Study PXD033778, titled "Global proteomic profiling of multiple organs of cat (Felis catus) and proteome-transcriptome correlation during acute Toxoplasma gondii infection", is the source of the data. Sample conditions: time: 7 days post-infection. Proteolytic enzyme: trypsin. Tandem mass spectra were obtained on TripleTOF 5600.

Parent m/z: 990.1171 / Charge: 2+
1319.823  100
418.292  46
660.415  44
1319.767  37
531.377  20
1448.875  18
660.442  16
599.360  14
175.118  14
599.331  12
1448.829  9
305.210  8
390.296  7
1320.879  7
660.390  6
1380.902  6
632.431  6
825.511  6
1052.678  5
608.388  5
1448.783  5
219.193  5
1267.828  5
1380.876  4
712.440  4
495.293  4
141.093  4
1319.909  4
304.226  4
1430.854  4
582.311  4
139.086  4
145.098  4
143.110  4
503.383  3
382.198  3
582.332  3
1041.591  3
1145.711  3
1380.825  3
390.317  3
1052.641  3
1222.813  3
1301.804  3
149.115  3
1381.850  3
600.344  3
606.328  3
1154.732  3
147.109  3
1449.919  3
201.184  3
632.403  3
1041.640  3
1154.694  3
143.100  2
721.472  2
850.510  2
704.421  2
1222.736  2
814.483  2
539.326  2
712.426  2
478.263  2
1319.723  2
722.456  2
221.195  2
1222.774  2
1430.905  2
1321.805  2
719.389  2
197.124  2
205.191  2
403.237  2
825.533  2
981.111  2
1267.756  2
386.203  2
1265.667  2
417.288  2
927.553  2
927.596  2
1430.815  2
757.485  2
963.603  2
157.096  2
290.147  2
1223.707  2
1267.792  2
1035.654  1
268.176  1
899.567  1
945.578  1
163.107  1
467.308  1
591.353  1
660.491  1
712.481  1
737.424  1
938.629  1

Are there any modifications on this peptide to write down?
Yes, the following: an iTRAQ 8-plex tag on the N-terminus.

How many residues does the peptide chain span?
Length: 15 residues.

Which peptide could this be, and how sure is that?
[+304.2054]-ILEPGLNILIPVLDR 0.99

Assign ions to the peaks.
y1 = 175.118; y2 = 290.147; tag ion = 305.210; y3-NH3 = 386.203; a1 = 390.296; y3 = 403.237; b1 = 418.292; int. PGLNI = 495.293; a2 = 503.383; b2 = 531.377; y5-NH3 = 582.332; y5 = 599.360; a3 = 632.431; b3 = 660.415; y6 = 712.440; b4 = 757.485; b5 = 814.483; y7 = 825.511; b6 = 927.596; parent-H2O²⁺ = 981.111; b7 = 1041.640; y9 = 1052.641; b8 = 1154.694; y11 = 1222.736; b9 = 1267.792; y12-H2O = 1301.804; y12 = 1319.823; b10 = 1380.876; y13-H2O = 1430.854; y13 = 1448.829

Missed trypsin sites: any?
None.

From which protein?
Band 7 domain-containing protein (STOML2, A0ABI7WVI0), residues 58 to 72.